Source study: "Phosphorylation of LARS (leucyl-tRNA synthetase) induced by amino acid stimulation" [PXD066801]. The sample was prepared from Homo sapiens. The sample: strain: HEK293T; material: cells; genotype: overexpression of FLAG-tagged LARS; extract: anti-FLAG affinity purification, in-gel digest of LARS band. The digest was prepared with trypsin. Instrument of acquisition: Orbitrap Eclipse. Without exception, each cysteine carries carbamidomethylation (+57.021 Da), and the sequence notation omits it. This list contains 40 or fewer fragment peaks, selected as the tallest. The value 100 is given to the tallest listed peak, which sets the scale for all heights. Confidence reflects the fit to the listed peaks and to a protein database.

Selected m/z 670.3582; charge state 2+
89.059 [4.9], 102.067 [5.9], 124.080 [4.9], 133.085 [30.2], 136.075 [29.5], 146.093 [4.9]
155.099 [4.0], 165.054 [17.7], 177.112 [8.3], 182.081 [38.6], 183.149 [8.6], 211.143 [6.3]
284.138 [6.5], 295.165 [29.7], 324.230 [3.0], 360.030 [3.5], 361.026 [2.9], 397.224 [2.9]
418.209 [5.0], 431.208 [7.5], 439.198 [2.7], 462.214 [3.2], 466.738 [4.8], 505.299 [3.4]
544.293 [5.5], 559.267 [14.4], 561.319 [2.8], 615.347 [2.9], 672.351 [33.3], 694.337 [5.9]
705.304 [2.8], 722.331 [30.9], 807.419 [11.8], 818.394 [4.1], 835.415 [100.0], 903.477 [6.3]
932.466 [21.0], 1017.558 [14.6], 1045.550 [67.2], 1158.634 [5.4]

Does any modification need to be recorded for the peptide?
None to report.

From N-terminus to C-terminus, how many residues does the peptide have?
Peptide length = 10 residues.

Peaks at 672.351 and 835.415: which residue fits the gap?
For a gap of 163.064, the match is tyrosine (Y), with residue mass 163.063.

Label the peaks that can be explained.
- y1, 182.081
- y2, 295.165
- y4, 505.299
- b2, 211.143
- b3, 397.224
- b4, 544.293
- b5, 672.351
- b6, 835.415
- b7, 932.466
- b8, 1045.550
- b9, 1158.634
- b6-NH3, 818.394
- a2, 183.149
- a6, 807.419
- a8, 1017.558
- internal PW, 284.138
- internal PII, 324.230
- internal PWF, 431.208
- internal FQY, 439.198
- internal WFQ, 462.214
- internal PWFQ, 559.267
- internal PWFQY, 722.331
- imm. Y, 136.075

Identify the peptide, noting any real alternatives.
IPWFQYPIIY - near certain

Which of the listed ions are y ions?
y1, y2 and y4.

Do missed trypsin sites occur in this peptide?
There are none.

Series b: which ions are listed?
b2, b3, b4, b5, b6, b7, b8 and b9.

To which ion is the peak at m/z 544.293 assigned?
For m/z 544.293, the assignment is b4: the first 4 residues (IPWF), charge 1+.